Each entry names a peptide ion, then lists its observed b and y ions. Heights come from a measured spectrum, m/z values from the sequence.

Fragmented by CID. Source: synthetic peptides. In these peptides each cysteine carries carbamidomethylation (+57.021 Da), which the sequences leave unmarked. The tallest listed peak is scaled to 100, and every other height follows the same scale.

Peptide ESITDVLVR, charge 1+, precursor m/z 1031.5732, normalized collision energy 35
387.271[3.0%] (y3)
486.340[100.0%] (y4)
546.241[1.0%] (b5)
601.367[5.0%] (y5)
645.309[3.0%] (b6)
702.414[3.0%] (y6)
758.393[3.0%] (b7)
815.499[4.0%] (y7)
857.461[1.0%] (b8)
902.531[44.0%] (y8)

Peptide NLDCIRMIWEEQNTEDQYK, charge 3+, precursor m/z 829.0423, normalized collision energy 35
310.176[9.0%] (y2)
341.656[3.0%] (y5^2+)
343.161[2.0%] (b3)
386.692[2.0%] (b6^2+)
392.180[1.0%] (y6^2+)
438.235[7.0%] (y3)
449.201[1.0%] (y7^2+)
452.212[4.0%] (b7^2+)
503.192[4.0%] (b4)
508.754[16.0%] (b8^2+)
513.230[5.0%] (y8^2+)
553.262[29.0%] (y4)
577.752[8.0%] (y9^2+)
601.794[35.0%] (b9^2+)
616.276[7.0%] (b5)
642.273[10.0%] (y10^2+)
666.315[34.0%] (b10^2+)
682.304[34.0%] (y5)
730.837[28.0%] (b11^2+)
735.313[46.0%] (y11^2+)
772.377[20.0%] (b6)
783.352[41.0%] (y6)
791.855[24.0%] (y12^2+)
794.866[39.0%] (b12^2+)
851.887[28.0%] (b13^2+)
857.375[5.0%] (y13^2+)
897.395[53.0%] (y7)
902.411[30.0%] (b14^2+)
903.418[21.0%] (b7)
935.425[26.0%] (y14^2+)
966.933[15.0%] (b15^2+)
991.967[13.0%] (y15^2+)
1016.502[61.0%] (b8)
1024.446[15.0%] (b16^2+)
1025.453[28.0%] (y8)
1071.983[14.0%] (y16^2+)
1088.475[45.0%] (b17^2+)
1129.496[100.0%] (y17^2+)
1154.496[24.0%] (y9)
1170.007[57.0%] (b18^2+)
1186.038[5.0%] (y18^2+)
1202.581[22.0%] (b9)
1283.539[15.0%] (y10)
1331.624[16.0%] (b10)
1460.666[6.0%] (b11)
1469.618[14.0%] (y11)
1588.725[2.0%] (b12)

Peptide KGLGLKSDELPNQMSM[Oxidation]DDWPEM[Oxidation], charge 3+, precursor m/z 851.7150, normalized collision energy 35
356.229[1.0%] (b4)
392.149[19.0%] (y3)
464.759[1.0%] (b9^2+)
469.313[3.0%] (b5)
521.301[7.0%] (b10^2+)
578.228[3.0%] (y4)
626.848[2.0%] (b12^2+)
690.878[6.0%] (b13^2+)
799.467[2.0%] (b8)
808.282[1.0%] (y6)
873.432[2.0%] (b16^2+)
930.945[1.0%] (b17^2+)
988.459[11.0%] (b18^2+)
1041.594[2.0%] (b10)
1042.349[5.0%] (y8)
1081.498[100.0%] (b19^2+)
1130.025[5.0%] (b20^2+)
1173.390[2.0%] (y9)
1194.546[19.0%] (b21^2+)
1512.544[4.0%] (y12)

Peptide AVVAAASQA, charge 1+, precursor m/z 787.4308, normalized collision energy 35
270.181[1.0%] (b3)
341.218[4.0%] (b4)
376.183[2.0%] (y4)
412.255[18.0%] (b5)
447.220[7.0%] (y5)
483.293[68.0%] (b6)
518.257[12.0%] (y6)
570.325[48.0%] (b7)
617.325[8.0%] (y7)
698.383[100.0%] (b8)

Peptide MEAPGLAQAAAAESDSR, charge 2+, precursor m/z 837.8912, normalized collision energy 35
262.151[3.0%] (y2)
332.127[2.0%] (b3)
464.210[5.0%] (y4)
538.752[1.0%] (y11^2+)
593.253[6.0%] (y5)
599.286[5.0%] (b6)
664.290[12.0%] (y6)
670.323[6.0%] (b7)
672.331[100.0%] (y14^2+)
707.850[38.0%] (y15^2+)
735.327[12.0%] (y7)
798.381[5.0%] (b8)
806.364[13.0%] (y8)
869.419[7.0%] (b9)
877.401[10.0%] (y9)
940.456[7.0%] (b10)
1005.460[14.0%] (y10)
1011.493[9.0%] (b11)
1076.497[16.0%] (y11)
1082.530[7.0%] (b12)
1189.581[2.0%] (y12)
1211.573[5.0%] (b13)
1246.602[2.0%] (y13)
1343.655[10.0%] (y14)
1413.631[3.0%] (b15)
1414.692[3.0%] (y15)

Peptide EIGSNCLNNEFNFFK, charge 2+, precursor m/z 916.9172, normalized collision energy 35
294.181[16.0%] (y2)
387.187[1.0%] (b4)
441.250[29.0%] (y3)
501.230[4.0%] (b5)
555.293[46.0%] (y4)
661.261[4.0%] (b6)
666.806[9.0%] (y10^2+)
702.361[49.0%] (y5)
723.827[14.0%] (y11^2+)
767.343[11.0%] (y12^2+)
774.345[8.0%] (b7)
795.854[100.0%] (y13^2+)
831.404[31.0%] (y6)
852.396[6.0%] (y14^2+)
888.388[6.0%] (b8)
945.446[48.0%] (y7)
1002.431[5.0%] (b9)
1059.489[87.0%] (y8)
1131.474[7.0%] (b10)
1172.573[41.0%] (y9)
1278.542[7.0%] (b11)
1332.604[38.0%] (y10)
1392.585[9.0%] (b12)
1446.647[16.0%] (y11)
1533.679[3.0%] (y12)
1539.653[9.0%] (b13)
1590.701[6.0%] (y13)
1686.722[6.0%] (b14)

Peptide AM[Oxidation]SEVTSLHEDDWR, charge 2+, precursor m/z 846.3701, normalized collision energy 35
306.112[1.0%] (b3)
361.198[100.0%] (y2)
435.154[3.0%] (b4)
476.225[11.0%] (y3)
534.223[2.0%] (b5)
579.762[2.0%] (y9^2+)
591.252[10.0%] (y4)
629.297[5.0%] (y10^2+)
635.271[3.0%] (b6)
693.818[4.0%] (y11^2+)
720.295[21.0%] (y5)
722.303[3.0%] (b7)
737.334[23.0%] (y12^2+)
810.852[10.0%] (y13^2+)
835.387[3.0%] (b8)
857.354[47.0%] (y6)
970.438[18.0%] (y7)
972.445[15.0%] (b9)
1057.470[30.0%] (y8)
1101.488[8.0%] (b10)
1158.517[44.0%] (y9)
1216.515[11.0%] (b11)
1257.586[12.0%] (y10)
1331.542[79.0%] (b12)
1386.628[3.0%] (y11)
1473.661[6.0%] (y12)
1517.621[3.0%] (b13)

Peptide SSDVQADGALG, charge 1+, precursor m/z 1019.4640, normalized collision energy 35
503.246[3.0%] (y6)
517.225[2.0%] (b5)
588.262[5.0%] (b6)
631.305[5.0%] (y7)
703.289[10.0%] (b7)
730.373[1.0%] (y8)
760.311[4.0%] (b8)
831.348[55.0%] (b9)
845.400[2.0%] (y9)
944.432[100.0%] (b10)

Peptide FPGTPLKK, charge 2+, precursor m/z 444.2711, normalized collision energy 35
147.113[8.0%] (y1)
243.176[2.0%] (y4^2+)
245.128[12.0%] (b2)
275.208[2.0%] (y2)
302.150[2.0%] (b3)
322.211[7.0%] (y6^2+)
371.218[100.0%] (b7^2+)
403.198[8.0%] (b4)
485.345[16.0%] (y4)
586.392[3.0%] (y5)
613.334[3.0%] (b6)
643.414[42.0%] (y6)
740.466[15.0%] (y7)
741.429[21.0%] (b7)

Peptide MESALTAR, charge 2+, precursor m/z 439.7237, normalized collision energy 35
175.119[2.0%] (y1)
246.156[4.0%] (y2)
261.090[44.0%] (b2)
347.204[14.0%] (y3)
348.122[7.0%] (b3)
419.159[4.0%] (b4)
460.288[15.0%] (y4)
531.325[10.0%] (y5)
532.244[7.0%] (b5)
618.357[100.0%] (y6)
633.291[1.0%] (b6)
747.400[15.0%] (y7)

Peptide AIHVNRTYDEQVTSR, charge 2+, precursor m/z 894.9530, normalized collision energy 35
322.187[5.0%] (b3)
363.199[1.0%] (y3)
421.256[2.0%] (b4)
462.267[1.0%] (y4)
535.299[2.0%] (b5)
535.773[2.0%] (b9^2+)
590.326[13.0%] (y5)
664.323[8.0%] (b11^2+)
684.829[1.0%] (y11^2+)
691.400[4.0%] (b6)
713.857[2.0%] (b12^2+)
719.368[93.0%] (y6)
734.363[2.0%] (y12^2+)
764.381[2.0%] (b13^2+)
792.448[1.0%] (b7)
802.892[3.0%] (y13^2+)
834.395[3.0%] (y7)
955.511[2.0%] (b8)
997.458[4.0%] (y8)
1070.538[100.0%] (b9)
1098.506[8.0%] (y9)
1199.580[11.0%] (b10)
1327.639[3.0%] (b11)
1426.707[3.0%] (b12)
1614.787[1.0%] (b14)

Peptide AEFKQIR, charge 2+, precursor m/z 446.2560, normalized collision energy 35
175.119[4.0%] (y1)
201.087[9.0%] (b2)
272.682[2.0%] (y4^2+)
288.203[6.0%] (y2)
346.216[100.0%] (y5^2+)
348.155[2.0%] (b3)
410.737[7.0%] (y6^2+)
416.262[33.0%] (y3)
544.357[19.0%] (y4)
604.309[2.0%] (b5)
691.425[26.0%] (y5)
717.393[2.0%] (b6)

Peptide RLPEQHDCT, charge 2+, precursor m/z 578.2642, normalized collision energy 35
266.595[1.0%] (y4^2+)
270.192[7.0%] (b2)
280.096[8.0%] (y2)
367.245[4.0%] (b3)
381.206[7.0%] (b6^2+)
395.123[6.0%] (y3)
438.720[60.0%] (b7^2+)
496.288[39.0%] (b4)
500.214[10.0%] (y8^2+)
518.735[100.0%] (b8^2+)
532.182[23.0%] (y4)
624.346[30.0%] (b5)
660.241[9.0%] (y5)
761.405[50.0%] (b6)
789.283[1.0%] (y6)
876.432[48.0%] (b7)
886.336[18.0%] (y7)

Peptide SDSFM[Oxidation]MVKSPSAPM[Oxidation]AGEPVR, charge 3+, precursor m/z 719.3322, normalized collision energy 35
371.240[8.0%] (y3)
437.167[100.0%] (b4)
471.707[4.0%] (b8^2+)
472.237[8.0%] (y9^2+)
500.283[3.0%] (y4)
515.753[2.0%] (y10^2+)
557.304[12.0%] (y5)
563.749[2.0%] (b10^2+)
564.279[13.0%] (y11^2+)
584.202[4.0%] (b5)
607.795[12.0%] (y12^2+)
628.341[16.0%] (y6)
642.784[12.0%] (b12^2+)
671.843[28.0%] (y13^2+)
691.310[7.0%] (b13^2+)
764.828[4.0%] (b14^2+)
775.377[5.0%] (y7)
786.897[10.0%] (y15^2+)
800.346[6.0%] (b15^2+)
814.311[12.0%] (b7)
828.857[3.0%] (b16^2+)
860.415[11.0%] (y16^2+)
872.429[38.0%] (y8)
893.378[8.0%] (b17^2+)
933.949[4.0%] (y17^2+)
941.905[4.0%] (b18^2+)
942.406[5.0%] (b8)
943.467[4.0%] (y9)
977.465[4.0%] (y18^2+)
991.439[5.0%] (b19^2+)
1029.438[7.0%] (b9)
1030.499[5.0%] (y10)
1127.551[2.0%] (y11)
1213.523[3.0%] (b11)
1214.583[2.0%] (y12)
1284.560[29.0%] (b12)